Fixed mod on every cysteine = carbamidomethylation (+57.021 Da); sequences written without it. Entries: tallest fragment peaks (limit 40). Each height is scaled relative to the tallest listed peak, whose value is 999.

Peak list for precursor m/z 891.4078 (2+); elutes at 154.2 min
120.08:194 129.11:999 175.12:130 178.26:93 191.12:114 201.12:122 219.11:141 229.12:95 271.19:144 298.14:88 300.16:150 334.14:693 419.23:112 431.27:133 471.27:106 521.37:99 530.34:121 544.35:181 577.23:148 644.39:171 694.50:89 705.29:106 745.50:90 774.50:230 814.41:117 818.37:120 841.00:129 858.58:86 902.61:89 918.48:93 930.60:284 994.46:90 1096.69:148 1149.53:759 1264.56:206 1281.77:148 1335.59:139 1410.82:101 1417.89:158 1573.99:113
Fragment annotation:
- 577.23: y4
- 705.29: y5 +Q
- 818.37: y6 +I
- 1149.53: y9 +PSF
- 1264.56: y10 +D
- 1335.59: y11 +A
- 219.11: b2 +FA
- 334.14: b3 +D
- 191.12: a2
- 300.16: internal ADL
- 120.08: immonium F
Hits:
  FADLADPSFIQYEEH | 0.99
Modifications: none
Elemental formula: C82H112N18O27
Monoisotopic mass: 1780.7944 Da
Intensity explained: 38%
Bonds covered: 8 of 14
Measured neutral mass: 1780.801 Da
Order taken from the database: F1-A2, P7-F9, Y12-H15

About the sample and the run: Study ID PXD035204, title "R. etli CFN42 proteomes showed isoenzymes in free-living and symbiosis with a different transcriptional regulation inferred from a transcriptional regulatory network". Sample from Rhizobium etli CFN 42. Comparative proteomics of Rhizobium etli CFN42 grown free-living for 6 h in ammonium-succinate minimal medium versus bacteroids isolated from Phaseolus vulgaris nodules at 18 days post-inoculation. Protein profiles were used to identify condition-specific isoenzymes and to infer transcriptional regulatory networks for each state. Proteolysis was carried out with trypsin. Mass spectrometer: LTQ. Fragmentation method: HCD.